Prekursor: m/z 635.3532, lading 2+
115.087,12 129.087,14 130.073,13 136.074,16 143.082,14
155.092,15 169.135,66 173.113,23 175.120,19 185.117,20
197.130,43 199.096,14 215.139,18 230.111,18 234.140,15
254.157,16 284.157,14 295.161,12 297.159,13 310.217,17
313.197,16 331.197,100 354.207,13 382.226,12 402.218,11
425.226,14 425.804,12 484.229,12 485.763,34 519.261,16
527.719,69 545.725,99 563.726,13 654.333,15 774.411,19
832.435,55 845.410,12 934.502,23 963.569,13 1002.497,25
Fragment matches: {"y(2) +SK": 234.140, "y(3) +P": 331.197, "y(8)": 832.435}
Peptide candidates:
- AGLPVLAESTPSK, 90%
Modified residues: none
Mass error: -4.5 ppm
Explained intensity: 17%
Bonds covered: 3 of 12
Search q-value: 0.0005
Organism: Corynebacterium glutamicum
Order taken from the database: A1-V5, L6-T10, S12-K13

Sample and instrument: Organism of origin: Corynebacterium glutamicum ATCC 13032. The study examines how the soil bacterium Corynebacterium glutamicum adjusts its proteome to iron limitation during growth in glucose minimal medium. Wild-type cells were grown with regular (36 µM) or low (1 µM) iron in biological triplicates, with technical replicates, and harvested in late exponential phase. They were analysed by shotgun nanoLC-MS/MS and SWATH-MS quantification. Digestion was done with trypsin. The instrument in this experiment was TripleTOF 6600.